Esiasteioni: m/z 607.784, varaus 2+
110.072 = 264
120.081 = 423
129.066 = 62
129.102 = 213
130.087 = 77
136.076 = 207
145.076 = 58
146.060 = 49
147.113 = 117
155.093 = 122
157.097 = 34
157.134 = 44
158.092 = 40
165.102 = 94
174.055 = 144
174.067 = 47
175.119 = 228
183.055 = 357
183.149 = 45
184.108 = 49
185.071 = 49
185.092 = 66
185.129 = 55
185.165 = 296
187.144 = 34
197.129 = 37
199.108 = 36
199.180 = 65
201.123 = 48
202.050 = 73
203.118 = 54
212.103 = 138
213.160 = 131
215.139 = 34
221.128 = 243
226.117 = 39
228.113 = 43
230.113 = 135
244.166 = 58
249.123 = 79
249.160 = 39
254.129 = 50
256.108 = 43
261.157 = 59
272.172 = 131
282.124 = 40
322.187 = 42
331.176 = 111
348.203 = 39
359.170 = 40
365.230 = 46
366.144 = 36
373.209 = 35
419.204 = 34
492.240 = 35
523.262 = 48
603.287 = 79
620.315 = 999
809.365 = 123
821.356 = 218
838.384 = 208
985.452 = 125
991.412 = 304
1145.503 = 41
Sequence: GATFW(+31.99)PSNFR - 90%
Molecular formula: C56H75N15O16 | Monoisotopic mass: 1213.5516 Da | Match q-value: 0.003 | Order taken from the database: G1-A2, S7-N8
Assignments: 175.119 = y1 | 322.187 = y2 | 523.262 = y4 | 620.315 = y5 | 838.384 = y6 | 985.452 = y7 | 129.066 = b2 | 230.113 = b3 | 158.092 = y1-17 | 419.204 = y3-17 | 603.287 = y5-17 | 821.356 = y6-17 | 212.103 = b3-18 | 359.170 = b4-18 | 120.081 = Imm-F

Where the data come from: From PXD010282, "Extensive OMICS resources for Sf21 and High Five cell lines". Organisms in this study: Spodoptera frugiperda and Trichoplusia ni. Sample details: strain: Sf21; material: cells; extract: tryptic peptides, high pH reversed-phase prefractionated; method: MaxQuant Andromeda peak list, HCD FTMS. The proteins were cleaved with trypsin. Fragments with a clear isotope pattern were recalculated as singly charged ions.